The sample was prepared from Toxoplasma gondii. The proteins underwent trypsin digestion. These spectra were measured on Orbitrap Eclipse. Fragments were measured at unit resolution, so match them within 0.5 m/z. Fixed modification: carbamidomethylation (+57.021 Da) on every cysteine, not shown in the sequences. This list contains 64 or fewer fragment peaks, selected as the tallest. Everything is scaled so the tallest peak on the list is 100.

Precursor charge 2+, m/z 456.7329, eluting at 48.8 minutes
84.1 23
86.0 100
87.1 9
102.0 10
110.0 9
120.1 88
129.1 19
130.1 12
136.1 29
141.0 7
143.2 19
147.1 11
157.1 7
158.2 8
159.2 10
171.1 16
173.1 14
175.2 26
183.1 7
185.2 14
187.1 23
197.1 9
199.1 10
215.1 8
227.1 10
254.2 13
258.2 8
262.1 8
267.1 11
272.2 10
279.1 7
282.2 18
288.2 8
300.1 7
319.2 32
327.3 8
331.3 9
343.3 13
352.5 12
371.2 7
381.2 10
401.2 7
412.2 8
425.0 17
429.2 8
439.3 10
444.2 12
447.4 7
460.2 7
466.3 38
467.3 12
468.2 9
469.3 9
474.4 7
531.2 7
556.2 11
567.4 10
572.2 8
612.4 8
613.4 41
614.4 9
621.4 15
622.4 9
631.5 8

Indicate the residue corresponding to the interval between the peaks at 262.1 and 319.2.
Between the peaks lies a gap of 57.1, matching glycine (G), for which the residue mass is 57.0.

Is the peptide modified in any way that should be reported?
No modification to report.

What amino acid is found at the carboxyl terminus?
That is arginine (R).

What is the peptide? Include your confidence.
EGIFFGSR
Confidence in the match: 99%
Other contenders: none

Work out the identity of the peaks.
  86.0 imm(L/I)
  102.0 a1
  120.1 imm(F)
  157.1 y1-H2O
  158.2 y1-NH3
  159.2 a2
  175.2 y1
  187.1 b2
  262.1 y2
  272.2 a3
  282.2 b3-H2O
  300.1 b3
  319.2 y3
  447.4 b4
  466.3 y4
  467.3 y4 isotope
  613.4 y5
  614.4 y5 isotope

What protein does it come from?
Putative rRNA methyltransferase (TGME49_207990, S8GUX4), residues 275 to 282.

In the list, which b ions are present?
b2, b3 and b4.